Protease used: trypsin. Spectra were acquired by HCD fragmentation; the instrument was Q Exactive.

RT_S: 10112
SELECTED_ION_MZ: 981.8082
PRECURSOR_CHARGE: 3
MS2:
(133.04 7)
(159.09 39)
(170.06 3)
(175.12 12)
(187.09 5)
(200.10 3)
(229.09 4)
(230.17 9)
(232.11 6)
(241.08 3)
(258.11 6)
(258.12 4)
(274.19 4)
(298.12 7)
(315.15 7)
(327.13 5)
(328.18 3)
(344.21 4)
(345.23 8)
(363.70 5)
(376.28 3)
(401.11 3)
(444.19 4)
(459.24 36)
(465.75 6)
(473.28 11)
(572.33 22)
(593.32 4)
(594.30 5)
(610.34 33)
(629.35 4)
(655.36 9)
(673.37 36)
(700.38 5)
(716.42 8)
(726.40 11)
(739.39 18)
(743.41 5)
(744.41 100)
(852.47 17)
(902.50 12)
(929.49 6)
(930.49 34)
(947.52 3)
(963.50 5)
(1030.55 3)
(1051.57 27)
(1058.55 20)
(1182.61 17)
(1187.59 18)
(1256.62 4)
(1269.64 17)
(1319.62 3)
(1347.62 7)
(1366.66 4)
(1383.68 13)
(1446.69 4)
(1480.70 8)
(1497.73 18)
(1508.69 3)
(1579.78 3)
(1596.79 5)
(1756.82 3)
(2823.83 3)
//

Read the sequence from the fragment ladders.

A precursor at m/z 981.8082 with charge 3+ means a neutral mass of 2942.403 Da.

y series from the C-terminal end, starting value H2O + H+ (19.018):
y1 175.12: +156.10 = R
y2 274.19: +99.07 = V
y3 345.23: +71.04 = A
y4 473.28: +128.05 = Q
y5 610.34: +137.06 = H
y6 739.39: +129.05 = E
y7 852.47: +113.08 = L/I
y9 1051.57: +199.10 = a gap consistent with A + Q
y10 1182.61: +131.04 = M
y11 1269.64: +87.03 = S
y12 1383.68: +114.04 = N
y13 1497.73: +114.05 = N
y14 1596.79: +99.06 = V
y15 1756.82: +160.03 = C(+57.02)
How far from the last y ion to MH+? 1186.59 = a gap, left open

Start at 1.007 (a proton) and follow the b series from the N-terminus:
b1 344.21: +343.20 = N with the terminal +229.16
b2 459.24: +115.03 = D
b3 572.33: +113.09 = L/I
b4 673.37: +101.04 = T
b5 744.41: +71.04 = A
b6 930.49: +186.08 = W
b7 1058.55: +128.06 = Q
b8 1187.59: +129.04 = E
b9 1347.62: +160.03 = C(+57.02)
b10 1446.69: +99.07 = V

From these steps alone: (tmt)-NDLTAWQEC(cam)VNNSM[199.10 Da]LEHQAVR. Read L as L or I.

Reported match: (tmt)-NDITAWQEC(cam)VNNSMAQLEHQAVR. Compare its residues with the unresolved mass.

AQ accounts for the 199.10 gap (calc. 199.096).
Total: 2942.397 Da calculated, 2942.403 Da from the precursor.

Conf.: 99%
Annotated peaks: 133.04 (imm. C(cam)), 159.09 (imm. W), 175.12 (y1), 200.10 (int AQ), 229.09 (int NN), 230.17 (tag ion), 258.11 (int QE), 258.12 (int AW), 274.19 (y2), 315.15 (int WQ), 344.21 (b1), 345.23 (y3), 444.19 (int WQE), 459.24 (b2), 473.28 (y4), 572.33 (b3), 593.32 (y5-NH3), 610.34 (y5), 655.36 (b4-H2O), 673.37 (b4), 716.42 (a5), 726.40 (b5-H2O), 739.39 (y6), 744.41 (b5), 852.47 (y7), 902.50 (a6), 930.49 (b6), 963.50 (y8-NH3), 1030.55 (a7), 1051.57 (y9), 1058.55 (b7), 1182.61 (y10), 1187.59 (b8), 1269.64 (y11), 1319.62 (a9), 1347.62 (b9), 1366.66 (y12-NH3), 1383.68 (y12), 1446.69 (b10), 1480.70 (y13-NH3), 1497.73 (y13), 1579.78 (y14-NH3), 1596.79 (y14), 1756.82 (y15)